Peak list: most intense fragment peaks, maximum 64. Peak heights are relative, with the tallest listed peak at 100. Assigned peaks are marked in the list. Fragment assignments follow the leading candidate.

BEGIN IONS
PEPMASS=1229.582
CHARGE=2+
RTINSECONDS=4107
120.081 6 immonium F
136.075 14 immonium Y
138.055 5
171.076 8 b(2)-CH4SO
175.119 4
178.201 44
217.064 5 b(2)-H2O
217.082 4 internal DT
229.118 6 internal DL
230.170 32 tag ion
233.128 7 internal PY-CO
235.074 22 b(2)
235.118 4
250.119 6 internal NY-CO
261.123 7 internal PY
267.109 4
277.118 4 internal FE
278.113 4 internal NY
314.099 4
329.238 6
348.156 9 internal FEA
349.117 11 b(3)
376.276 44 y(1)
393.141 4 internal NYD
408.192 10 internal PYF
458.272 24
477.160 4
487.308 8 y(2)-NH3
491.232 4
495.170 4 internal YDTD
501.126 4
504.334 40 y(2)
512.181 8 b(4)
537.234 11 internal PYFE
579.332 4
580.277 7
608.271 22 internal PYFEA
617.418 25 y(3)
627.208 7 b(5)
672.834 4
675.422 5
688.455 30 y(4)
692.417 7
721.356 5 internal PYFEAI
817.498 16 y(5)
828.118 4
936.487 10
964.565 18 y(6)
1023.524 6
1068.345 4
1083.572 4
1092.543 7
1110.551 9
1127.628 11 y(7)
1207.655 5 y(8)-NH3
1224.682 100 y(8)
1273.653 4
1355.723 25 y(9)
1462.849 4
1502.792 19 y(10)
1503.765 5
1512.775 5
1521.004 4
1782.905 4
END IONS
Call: M(+15.99)SNYDTDLFMPYFEAIQK(+229.16) (0.99)
Mods: oxidation on M1 and a TMT 6/10/11-plex tag on K18
Intensity explained: 73%
Bonds covered: 14 of 17
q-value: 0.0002
Organism: Mus musculus

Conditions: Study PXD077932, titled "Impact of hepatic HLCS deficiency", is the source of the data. The biological source of the sample is Mus musculus. Conditions of this sample: run type: fraction series; material: liver; genotype: Hlcs floxed; time: 24 h fasted; tmt mix: eGFP-injected control and iCre-injected Hlcs liver knockout; fraction: 2. Protease used: trypsin. Fragment spectra were generated by HCD and measured on Orbitrap Fusion Lumos.